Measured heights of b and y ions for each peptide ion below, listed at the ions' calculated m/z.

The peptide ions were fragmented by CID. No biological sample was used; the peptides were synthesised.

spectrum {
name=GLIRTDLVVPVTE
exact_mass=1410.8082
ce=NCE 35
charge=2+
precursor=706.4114
peak_mz | rel. int. | Annotation
249.108 | 7 | y(2)
445.229 | 65 | y(4)
532.827 | 2 | b(10)^2+
544.298 | 17 | y(5)
582.361 | 2 | b(11)^2+
632.885 | 10 | b(12)^2+
769.457 | 2 | b(7)
868.525 | 20 | b(8)
967.594 | 100 | b(9)
1163.715 | 7 | b(11)
}

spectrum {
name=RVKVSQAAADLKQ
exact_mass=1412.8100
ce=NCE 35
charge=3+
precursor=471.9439
peak_mz | rel. int. | Annotation
147.076 | 13 | y(1)
194.631 | 2 | y(3)^2+
242.174 | 12 | b(4)^2+
256.177 | 3 | b(2)
275.171 | 4 | y(2)
323.182 | 1 | y(6)^2+
349.719 | 3 | b(6)^2+
358.701 | 2 | y(7)^2+
384.272 | 4 | b(3)
385.238 | 6 | b(7)^2+
388.255 | 38 | y(3)
420.756 | 9 | b(8)^2+
456.275 | 14 | b(9)^2+
466.246 | 13 | y(9)^2+
483.340 | 6 | b(4)
503.282 | 7 | y(4)
513.788 | 84 | b(10)^2+
515.780 | 2 | y(10)^2+
570.372 | 31 | b(5)
574.320 | 13 | y(5)
579.828 | 6 | y(11)^2+
629.362 | 3 | y(12)^2+
634.378 | 100 | b(12)^2+
645.357 | 14 | y(6)
698.431 | 3 | b(6)
716.394 | 14 | y(7)
769.468 | 1 | b(7)
840.505 | 1 | b(8)
911.542 | 2 | b(9)
1026.569 | 4 | b(10)
1139.653 | 3 | b(11)
}

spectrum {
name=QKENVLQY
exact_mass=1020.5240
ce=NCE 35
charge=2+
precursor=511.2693
peak_mz | rel. int. | Annotation
182.081 | 67 | y(1)
250.627 | 3 | b(4)^2+
257.161 | 7 | b(2)
310.140 | 52 | y(2)
356.703 | 10 | b(6)^2+
386.203 | 4 | b(3)
420.732 | 100 | b(7)^2+
423.224 | 45 | y(3)
447.240 | 4 | y(7)^2+
500.246 | 7 | b(4)
522.292 | 4 | y(4)
599.315 | 19 | b(5)
636.335 | 4 | y(5)
712.399 | 41 | b(6)
765.378 | 8 | y(6)
840.457 | 47 | b(7)
893.473 | 7 | y(7)
}

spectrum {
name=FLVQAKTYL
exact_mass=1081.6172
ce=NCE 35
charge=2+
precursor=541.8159
peak_mz | rel. int. | Annotation
261.160 | 55 | b(2)
295.165 | 9 | y(2)
298.176 | 6 | y(5)^2+
360.228 | 21 | b(3)
362.205 | 1 | y(6)^2+
394.737 | 2 | b(7)^2+
396.213 | 5 | y(3)
411.740 | 100 | y(7)^2+
468.282 | 5 | y(8)^2+
476.269 | 29 | b(8)^2+
488.287 | 13 | b(4)
524.308 | 49 | y(4)
559.324 | 12 | b(5)
595.345 | 29 | y(5)
687.419 | 9 | b(6)
723.404 | 45 | y(6)
788.466 | 18 | b(7)
822.472 | 81 | y(7)
935.556 | 3 | y(8)
951.530 | 32 | b(8)
}

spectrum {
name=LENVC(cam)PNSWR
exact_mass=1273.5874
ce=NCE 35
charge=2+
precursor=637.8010
peak_mz | rel. int. | Annotation
243.134 | 9 | b(2)
357.177 | 17 | b(3)
361.198 | 6 | y(2)
410.182 | 4 | y(6)^2+
448.230 | 6 | y(3)
456.245 | 26 | b(4)
516.738 | 28 | y(8)^2+
562.273 | 2 | y(4)
581.259 | 4 | y(9)^2+
616.276 | 37 | b(5)
659.326 | 90 | y(5)
819.357 | 100 | y(6)
827.372 | 3 | b(7)
914.404 | 3 | b(8)
918.425 | 17 | y(7)
1032.468 | 28 | y(8)
1100.483 | 4 | b(9)
}

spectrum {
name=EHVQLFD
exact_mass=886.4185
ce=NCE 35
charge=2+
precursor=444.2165
peak_mz | rel. int. | Annotation
134.045 | 18 | y(1)
267.109 | 2 | b(2)
281.113 | 43 | y(2)
304.164 | 2 | b(5)^2+
366.177 | 5 | b(3)
377.698 | 88 | b(6)^2+
379.695 | 3 | y(6)^2+
394.197 | 15 | y(3)
494.236 | 19 | b(4)
522.256 | 3 | y(4)
607.320 | 67 | b(5)
621.324 | 2 | y(5)
754.388 | 100 | b(6)
}

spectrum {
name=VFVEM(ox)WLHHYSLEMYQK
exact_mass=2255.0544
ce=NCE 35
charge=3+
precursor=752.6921
peak_mz | rel. int. | Annotation
219.621 | 5 | y(3)^2+
247.144 | 7 | b(2)
275.171 | 3 | y(2)
346.213 | 3 | b(3)
438.235 | 4 | y(3)
449.721 | 1 | y(7)^2+
475.255 | 4 | b(4)
529.760 | 6 | b(8)^2+
531.252 | 2 | y(8)^2+
569.275 | 8 | y(4)
598.289 | 5 | b(9)^2+
599.782 | 8 | y(9)^2+
622.291 | 8 | b(5)
668.311 | 21 | y(10)^2+
679.821 | 8 | b(10)^2+
698.318 | 5 | y(5)
723.337 | 6 | b(11)^2+
724.853 | 11 | y(11)^2+
779.879 | 2 | b(12)^2+
808.370 | 3 | b(6)
811.402 | 4 | y(6)
817.893 | 8 | y(12)^2+
844.401 | 21 | b(13)^2+
891.411 | 19 | y(13)^2+
898.434 | 13 | y(7)
909.921 | 10 | b(14)^2+
921.454 | 6 | b(7)
955.932 | 44 | y(14)^2+
991.452 | 6 | b(15)^2+
1005.466 | 100 | y(15)^2+
1055.482 | 15 | b(16)^2+
1058.513 | 5 | b(8)
1061.497 | 6 | y(8)
1079.000 | 13 | y(16)^2+
1195.572 | 4 | b(9)
1335.615 | 1 | y(10)
1358.635 | 2 | b(10)
}

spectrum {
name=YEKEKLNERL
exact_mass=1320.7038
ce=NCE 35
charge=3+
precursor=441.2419
peak_mz | rel. int. | Annotation
266.148 | 6 | y(4)^2+
275.629 | 1 | b(4)^2+
288.203 | 4 | y(2)
293.113 | 16 | b(2)
322.690 | 4 | y(5)^2+
339.676 | 2 | b(5)^2+
386.737 | 18 | y(6)^2+
396.219 | 9 | b(6)^2+
417.246 | 8 | y(3)
421.208 | 4 | b(3)
451.259 | 9 | y(7)^2+
515.306 | 100 | y(8)^2+
517.761 | 1 | b(8)^2+
531.289 | 25 | y(4)
550.251 | 3 | b(4)
579.828 | 35 | y(9)^2+
595.812 | 2 | b(9)^2+
644.373 | 11 | y(5)
678.346 | 3 | b(5)
772.468 | 5 | y(6)
901.510 | 5 | y(7)
}

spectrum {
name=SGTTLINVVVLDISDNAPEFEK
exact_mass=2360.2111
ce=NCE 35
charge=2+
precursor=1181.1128
peak_mz | rel. int. | Annotation
423.224 | 7 | y(3)
460.240 | 2 | b(5)
552.266 | 2 | y(4)
573.324 | 6 | b(6)
632.788 | 2 | y(11)^2+
649.319 | 90 | y(5)
687.367 | 2 | b(7)
720.356 | 16 | y(6)
738.864 | 3 | y(13)^2+
786.436 | 23 | b(8)
788.399 | 3 | y(14)^2+
834.399 | 23 | y(7)
885.504 | 22 | b(9)
894.954 | 3 | y(16)^2+
949.426 | 55 | y(8)
951.496 | 7 | y(17)^2+
984.572 | 30 | b(10)
1008.038 | 1 | y(18)^2+
1036.458 | 86 | y(9)
1097.656 | 33 | b(11)
1109.086 | 2 | y(20)^2+
1137.597 | 8 | y(21)^2+
1149.542 | 47 | y(10)
1212.683 | 15 | b(12)
1264.569 | 100 | y(11)
1325.767 | 24 | b(13)
1377.653 | 78 | y(12)
1412.800 | 16 | b(14)
1476.722 | 67 | y(13)
1527.826 | 8 | b(15)
1575.790 | 50 | y(14)
1641.869 | 10 | b(16)
1674.859 | 9 | y(15)
1712.906 | 57 | b(17)
1788.901 | 26 | y(16)
1901.985 | 7 | y(17)
1939.002 | 2 | b(19)
}

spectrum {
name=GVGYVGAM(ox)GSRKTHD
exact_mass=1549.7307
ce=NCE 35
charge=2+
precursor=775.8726
peak_mz | rel. int. | Annotation
372.151 | 5 | y(3)
587.785 | 11 | y(11)^2+
669.317 | 11 | y(12)^2+
697.828 | 26 | y(13)^2+
709.354 | 100 | b(14)^2+
800.401 | 11 | y(7)
1075.495 | 21 | y(10)
1174.563 | 5 | y(11)
1179.594 | 11 | b(12)
1280.642 | 11 | b(13)
}

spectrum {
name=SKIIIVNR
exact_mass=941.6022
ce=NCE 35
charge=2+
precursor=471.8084
peak_mz | rel. int. | Annotation
175.119 | 5 | y(1)
216.134 | 47 | b(2)
289.162 | 5 | y(2)
329.218 | 38 | b(3)
388.230 | 23 | y(3)
428.292 | 6 | y(7)^2+
442.302 | 21 | b(4)
501.314 | 44 | y(4)
555.386 | 12 | b(5)
614.398 | 100 | y(5)
654.455 | 4 | b(6)
727.482 | 94 | y(6)
768.498 | 2 | b(7)
}